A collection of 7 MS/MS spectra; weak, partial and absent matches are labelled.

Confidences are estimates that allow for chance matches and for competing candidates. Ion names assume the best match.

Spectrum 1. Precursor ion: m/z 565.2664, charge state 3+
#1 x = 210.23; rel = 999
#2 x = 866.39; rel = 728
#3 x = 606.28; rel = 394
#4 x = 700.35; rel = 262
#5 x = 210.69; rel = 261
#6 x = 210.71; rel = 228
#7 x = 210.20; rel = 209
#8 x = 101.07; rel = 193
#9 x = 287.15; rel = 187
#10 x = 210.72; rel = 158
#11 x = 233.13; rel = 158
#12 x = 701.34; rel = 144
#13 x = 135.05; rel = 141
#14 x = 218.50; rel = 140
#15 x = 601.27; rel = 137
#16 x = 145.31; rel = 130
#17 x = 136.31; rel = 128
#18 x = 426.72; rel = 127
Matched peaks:
- y6, 606.28
- y8, 866.39
- b5, 601.27
- b6, 700.35
- Imm-Q, 101.07
Top hit: KPNSC[+71.0371]VQPYGEDASK, 0.90

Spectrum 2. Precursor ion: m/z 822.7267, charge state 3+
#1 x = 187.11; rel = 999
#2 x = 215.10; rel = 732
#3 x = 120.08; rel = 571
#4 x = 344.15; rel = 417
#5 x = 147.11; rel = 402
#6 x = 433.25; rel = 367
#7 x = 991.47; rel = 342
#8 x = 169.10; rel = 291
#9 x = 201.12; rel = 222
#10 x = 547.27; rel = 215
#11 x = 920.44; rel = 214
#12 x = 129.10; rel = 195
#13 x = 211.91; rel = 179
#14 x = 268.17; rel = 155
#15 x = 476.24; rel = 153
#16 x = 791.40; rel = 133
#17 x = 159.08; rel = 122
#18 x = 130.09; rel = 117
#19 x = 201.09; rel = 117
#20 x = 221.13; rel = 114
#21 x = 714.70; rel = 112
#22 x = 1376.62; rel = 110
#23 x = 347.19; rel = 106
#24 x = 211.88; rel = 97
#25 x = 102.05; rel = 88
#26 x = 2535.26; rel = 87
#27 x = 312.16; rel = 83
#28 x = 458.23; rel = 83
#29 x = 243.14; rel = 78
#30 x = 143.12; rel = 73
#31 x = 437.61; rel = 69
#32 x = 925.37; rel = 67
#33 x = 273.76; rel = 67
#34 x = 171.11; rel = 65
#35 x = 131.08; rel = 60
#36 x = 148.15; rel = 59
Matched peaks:
- y1, 147.11
- y3, 347.19
- y4, 476.24
- y5, 547.27
- y7, 791.40
- y8, 920.44
- y9, 991.47
- b2, 159.08
- b13, 1376.62
- y1-H2O, 129.10
- y1-NH3, 130.09
- y4-H2O, 458.23
- a2, 131.08
- Imm-E, 102.05
Top hit: TGTQSVDRESLSDVAEMLAEAEK, 0.90

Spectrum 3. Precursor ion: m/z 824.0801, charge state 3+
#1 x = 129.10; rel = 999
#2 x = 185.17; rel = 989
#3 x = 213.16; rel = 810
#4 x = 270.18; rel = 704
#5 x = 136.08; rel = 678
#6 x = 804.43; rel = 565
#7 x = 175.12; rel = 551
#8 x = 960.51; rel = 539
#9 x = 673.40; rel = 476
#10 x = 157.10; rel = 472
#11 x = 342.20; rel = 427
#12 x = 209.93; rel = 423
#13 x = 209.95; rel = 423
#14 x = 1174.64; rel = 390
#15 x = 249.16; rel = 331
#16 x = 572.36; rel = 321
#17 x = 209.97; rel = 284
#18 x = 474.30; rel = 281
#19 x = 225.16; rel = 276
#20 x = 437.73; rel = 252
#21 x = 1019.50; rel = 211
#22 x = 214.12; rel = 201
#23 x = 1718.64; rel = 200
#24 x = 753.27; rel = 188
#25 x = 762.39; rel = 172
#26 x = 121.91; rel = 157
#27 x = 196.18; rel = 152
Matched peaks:
- y1, 175.12
- y5, 572.36
- y6, 673.40
- y7, 804.43
- y17++, 1019.50
- b2, 157.10
- b3, 270.18
- a2, 129.10
- int VI-CO, 185.17
- int VI, 213.16
- Imm-Y, 136.08
Top hit: GVIYSEFIDREEDIMTGIVQR, 0.90

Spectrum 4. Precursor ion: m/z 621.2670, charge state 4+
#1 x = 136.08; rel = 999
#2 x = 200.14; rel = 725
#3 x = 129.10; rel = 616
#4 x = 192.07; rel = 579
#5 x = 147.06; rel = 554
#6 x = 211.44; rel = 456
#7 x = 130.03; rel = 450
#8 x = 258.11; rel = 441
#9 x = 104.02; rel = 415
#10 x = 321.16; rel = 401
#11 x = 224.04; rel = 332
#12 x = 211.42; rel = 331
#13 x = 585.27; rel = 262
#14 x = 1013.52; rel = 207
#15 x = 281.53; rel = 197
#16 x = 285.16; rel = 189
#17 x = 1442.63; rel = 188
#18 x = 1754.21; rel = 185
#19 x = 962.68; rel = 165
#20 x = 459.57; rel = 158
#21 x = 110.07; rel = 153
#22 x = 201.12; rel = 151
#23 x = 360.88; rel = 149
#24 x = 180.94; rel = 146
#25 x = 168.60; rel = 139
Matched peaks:
- y2, 321.16
- y4, 585.27
- y1-H2O, 129.10
- Imm-Y, 136.08
Top hit: FERDFRPIDEEC[+71.0371]DC[+71.0371]YTC[+71.0371]K, 0.60

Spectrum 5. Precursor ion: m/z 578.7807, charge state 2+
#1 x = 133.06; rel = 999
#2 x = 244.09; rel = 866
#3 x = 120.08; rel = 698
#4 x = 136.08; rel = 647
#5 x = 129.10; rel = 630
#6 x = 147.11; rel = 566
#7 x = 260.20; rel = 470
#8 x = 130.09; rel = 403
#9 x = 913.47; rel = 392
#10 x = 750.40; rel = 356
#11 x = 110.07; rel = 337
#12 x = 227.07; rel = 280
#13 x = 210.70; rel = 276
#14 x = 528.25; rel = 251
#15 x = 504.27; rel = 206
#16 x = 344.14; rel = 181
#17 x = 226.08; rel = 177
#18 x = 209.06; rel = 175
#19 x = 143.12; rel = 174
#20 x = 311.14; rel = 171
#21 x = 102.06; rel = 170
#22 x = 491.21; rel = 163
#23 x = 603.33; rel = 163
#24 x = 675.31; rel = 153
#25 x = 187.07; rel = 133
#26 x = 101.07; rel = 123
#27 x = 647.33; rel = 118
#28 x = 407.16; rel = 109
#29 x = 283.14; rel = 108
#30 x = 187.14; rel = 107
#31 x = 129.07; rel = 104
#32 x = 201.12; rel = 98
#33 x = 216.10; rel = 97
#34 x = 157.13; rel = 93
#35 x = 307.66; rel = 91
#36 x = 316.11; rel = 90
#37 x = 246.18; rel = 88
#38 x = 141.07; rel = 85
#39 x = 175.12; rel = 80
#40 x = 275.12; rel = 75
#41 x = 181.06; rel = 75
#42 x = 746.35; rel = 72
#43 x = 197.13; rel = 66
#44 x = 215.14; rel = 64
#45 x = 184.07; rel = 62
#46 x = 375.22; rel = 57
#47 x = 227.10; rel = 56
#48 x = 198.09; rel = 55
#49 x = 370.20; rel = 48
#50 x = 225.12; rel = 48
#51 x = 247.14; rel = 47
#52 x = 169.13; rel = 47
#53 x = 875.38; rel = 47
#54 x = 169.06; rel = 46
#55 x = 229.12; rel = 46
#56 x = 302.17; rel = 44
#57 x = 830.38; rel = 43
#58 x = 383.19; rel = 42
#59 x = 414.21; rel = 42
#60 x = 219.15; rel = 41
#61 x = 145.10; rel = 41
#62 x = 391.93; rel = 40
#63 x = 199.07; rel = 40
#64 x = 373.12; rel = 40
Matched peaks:
- y1, 147.11
- y2, 260.20
- y3, 375.22
- y4, 504.27
- y5, 603.33
- y5++, 302.17
- y6, 750.40
- y7, 913.47
- b2, 244.09
- b3, 407.16
- y1-H2O, 129.10
- y1-NH3, 130.09
- b2-H2O, 226.08
- b2-NH3, 227.07
- a2, 216.10
- int VE-CO, 201.12
- int FV-CO, 219.15
- int VE, 229.12
- int FV, 247.14
- int YF-CO, 283.14
- int YF, 311.14
- int VED, 344.14
- int FVED, 491.21
- Imm-Q, 101.07
- Imm-E, 102.06
- Imm-F, 120.08
- Imm-Y, 136.08
Top hit: DQYFVEDIK, 0.99

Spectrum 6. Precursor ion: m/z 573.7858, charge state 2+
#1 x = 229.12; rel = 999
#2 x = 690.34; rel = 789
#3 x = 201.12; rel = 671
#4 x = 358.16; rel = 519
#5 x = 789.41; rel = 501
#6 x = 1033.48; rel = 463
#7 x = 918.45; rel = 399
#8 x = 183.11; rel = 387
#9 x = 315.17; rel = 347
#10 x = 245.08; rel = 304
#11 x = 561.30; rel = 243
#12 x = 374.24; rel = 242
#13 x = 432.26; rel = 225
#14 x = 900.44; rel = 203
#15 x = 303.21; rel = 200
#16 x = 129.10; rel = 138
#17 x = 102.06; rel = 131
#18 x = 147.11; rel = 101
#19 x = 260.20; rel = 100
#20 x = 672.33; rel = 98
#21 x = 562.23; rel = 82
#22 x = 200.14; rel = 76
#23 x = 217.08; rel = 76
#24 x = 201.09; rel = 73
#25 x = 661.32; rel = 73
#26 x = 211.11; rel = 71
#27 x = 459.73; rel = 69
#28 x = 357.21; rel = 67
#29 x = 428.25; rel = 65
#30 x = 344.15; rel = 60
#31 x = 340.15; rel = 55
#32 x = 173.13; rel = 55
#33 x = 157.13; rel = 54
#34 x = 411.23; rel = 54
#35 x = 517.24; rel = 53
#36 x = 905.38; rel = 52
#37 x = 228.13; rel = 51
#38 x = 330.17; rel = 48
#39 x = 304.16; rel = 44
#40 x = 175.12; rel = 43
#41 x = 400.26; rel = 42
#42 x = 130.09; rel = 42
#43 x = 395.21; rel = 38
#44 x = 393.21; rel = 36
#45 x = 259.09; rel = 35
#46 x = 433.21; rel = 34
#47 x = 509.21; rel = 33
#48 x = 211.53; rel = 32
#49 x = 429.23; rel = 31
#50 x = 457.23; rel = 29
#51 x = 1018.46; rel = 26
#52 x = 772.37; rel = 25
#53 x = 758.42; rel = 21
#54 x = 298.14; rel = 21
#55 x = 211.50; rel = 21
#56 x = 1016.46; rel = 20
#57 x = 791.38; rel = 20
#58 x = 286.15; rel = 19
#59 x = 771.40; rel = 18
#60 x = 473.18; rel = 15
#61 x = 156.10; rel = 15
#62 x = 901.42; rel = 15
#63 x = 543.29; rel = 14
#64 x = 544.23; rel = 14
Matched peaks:
- y1, 147.11
- y2, 303.21
- y3, 432.26
- y4, 561.30
- y5, 690.34
- y6, 789.41
- y6++, 395.21
- y7, 918.45
- y7++, 459.73
- y8, 1033.48
- y8++, 517.24
- b2, 229.12
- b3, 358.16
- b4, 457.23
- y1-H2O, 129.10
- y1-NH3, 130.09
- y4-H2O, 543.29
- y5-H2O, 672.33
- y6-H2O, 771.40
- y7-H2O, 900.44
- y7-NH3, 901.42
- y8-NH3, 1016.46
- b2-H2O, 211.11
- b3-H2O, 340.15
- a2, 201.12
- a3, 330.17
- a4, 429.23
- int DE-CO, 217.08
- int DE, 245.08
- int EE, 259.09
- int ER, 286.15
- int DEV, 344.15
- int EEER, 544.23
- Imm-E, 102.06
Top hit: LDEVEEERK, 0.99

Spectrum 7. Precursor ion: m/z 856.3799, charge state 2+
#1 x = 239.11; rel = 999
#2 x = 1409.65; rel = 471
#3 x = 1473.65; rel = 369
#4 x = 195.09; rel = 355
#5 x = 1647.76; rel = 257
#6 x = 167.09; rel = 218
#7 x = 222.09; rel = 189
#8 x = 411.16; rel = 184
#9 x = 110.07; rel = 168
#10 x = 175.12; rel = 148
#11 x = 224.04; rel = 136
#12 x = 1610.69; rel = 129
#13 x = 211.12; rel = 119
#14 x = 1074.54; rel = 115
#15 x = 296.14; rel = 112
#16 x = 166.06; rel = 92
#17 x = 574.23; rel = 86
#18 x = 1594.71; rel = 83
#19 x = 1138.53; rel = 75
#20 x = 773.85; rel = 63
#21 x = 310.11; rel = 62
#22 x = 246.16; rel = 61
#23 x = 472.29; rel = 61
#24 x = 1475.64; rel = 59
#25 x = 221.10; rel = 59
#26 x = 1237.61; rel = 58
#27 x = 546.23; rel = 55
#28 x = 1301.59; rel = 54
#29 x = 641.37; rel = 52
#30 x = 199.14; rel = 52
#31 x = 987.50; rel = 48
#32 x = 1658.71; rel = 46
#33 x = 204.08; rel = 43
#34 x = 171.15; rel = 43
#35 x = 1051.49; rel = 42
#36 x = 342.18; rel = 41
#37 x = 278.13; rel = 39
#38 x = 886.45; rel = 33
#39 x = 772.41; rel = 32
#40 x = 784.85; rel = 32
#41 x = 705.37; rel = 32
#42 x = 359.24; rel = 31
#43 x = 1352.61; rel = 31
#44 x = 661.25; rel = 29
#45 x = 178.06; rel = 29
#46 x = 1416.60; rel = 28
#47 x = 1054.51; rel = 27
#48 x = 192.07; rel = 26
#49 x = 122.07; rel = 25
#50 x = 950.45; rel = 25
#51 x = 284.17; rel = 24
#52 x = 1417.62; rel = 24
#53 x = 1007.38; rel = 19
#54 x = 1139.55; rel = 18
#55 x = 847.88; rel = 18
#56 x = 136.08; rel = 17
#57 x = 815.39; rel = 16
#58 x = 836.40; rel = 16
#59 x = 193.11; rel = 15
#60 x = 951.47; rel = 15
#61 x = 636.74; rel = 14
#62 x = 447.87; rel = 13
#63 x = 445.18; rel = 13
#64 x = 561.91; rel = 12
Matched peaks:
- y1, 175.12
- y2, 246.16
- y3, 359.24
- y6, 705.37
- y7, 836.40
- y8, 950.45
- y9, 1051.49
- y10, 1138.53
- y11, 1301.59
- y12, 1416.60
- y13, 1473.65
- y14, 1610.69
- b2, 239.11
- b3, 296.14
- b4, 411.16
- b5, 574.23
- b6, 661.25
- b9, 1007.38
- y6-CH4SO, 641.37
- y7-CH4SO, 772.41
- y8-CH4SO, 886.45
- y9-CH4SO, 987.50
- y10-CH4SO, 1074.54
- y12-CH4SO, 1352.61
- y13-CH4SO, 1409.65
- b2-H2O, 221.10
- b3-H2O, 278.13
- a2, 211.12
- a5, 546.23
- parent-NH3++, 847.88
- int HG-CO, 167.09
- int HG, 195.09
- int HGD, 310.11
- Imm-H, 110.07
- Imm-Y, 136.08
Top hit: THGDYSTNMAM(ox)QLAR, 0.98

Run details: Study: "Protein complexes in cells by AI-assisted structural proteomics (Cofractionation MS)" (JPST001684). Origin (species): Bacillus subtilis subsp. subtilis str. 168. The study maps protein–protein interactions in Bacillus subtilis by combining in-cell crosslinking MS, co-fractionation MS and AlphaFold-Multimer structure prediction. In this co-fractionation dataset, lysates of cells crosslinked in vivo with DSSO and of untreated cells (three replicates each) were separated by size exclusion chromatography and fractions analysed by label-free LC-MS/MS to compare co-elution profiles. Cleaved with trypsin. The spectra were recorded on Q Exactive.